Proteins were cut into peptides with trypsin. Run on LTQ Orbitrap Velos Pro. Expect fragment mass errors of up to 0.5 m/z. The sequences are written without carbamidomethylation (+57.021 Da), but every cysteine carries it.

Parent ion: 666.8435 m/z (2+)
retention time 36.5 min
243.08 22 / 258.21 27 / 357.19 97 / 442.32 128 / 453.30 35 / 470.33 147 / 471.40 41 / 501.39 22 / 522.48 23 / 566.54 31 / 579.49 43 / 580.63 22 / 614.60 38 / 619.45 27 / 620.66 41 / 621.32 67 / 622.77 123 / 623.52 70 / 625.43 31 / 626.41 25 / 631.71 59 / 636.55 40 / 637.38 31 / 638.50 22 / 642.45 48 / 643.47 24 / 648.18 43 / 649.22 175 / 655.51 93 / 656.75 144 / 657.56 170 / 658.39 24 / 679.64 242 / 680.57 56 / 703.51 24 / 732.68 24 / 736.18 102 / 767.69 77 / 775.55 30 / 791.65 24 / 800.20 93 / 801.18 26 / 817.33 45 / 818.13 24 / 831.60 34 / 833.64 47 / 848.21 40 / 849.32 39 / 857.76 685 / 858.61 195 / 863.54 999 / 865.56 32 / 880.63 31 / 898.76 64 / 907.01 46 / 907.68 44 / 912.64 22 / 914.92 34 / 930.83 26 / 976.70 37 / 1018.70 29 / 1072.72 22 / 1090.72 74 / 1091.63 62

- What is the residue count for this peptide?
  11 residues.

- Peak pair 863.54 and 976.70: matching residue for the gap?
  The gap comes to 113.16. The residue that fits is leucine or isoleucine (L/I), residue mass 113.08.

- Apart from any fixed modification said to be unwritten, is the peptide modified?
  No reportable modification.

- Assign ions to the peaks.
  566.54 y4+, 863.54 y7+, 976.70 y8+, 1090.72 y9+, 357.19 b3+, 470.33 b4+, 767.69 b7+, 880.63 b8+, 619.45 y5-H2O+, 1072.72 y9-H2O+, 442.32 a4+, 471.40 b4+ iso1, 1091.63 y9+ iso1

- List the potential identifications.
  IENIPEALYDR
Estimated confidence: 98%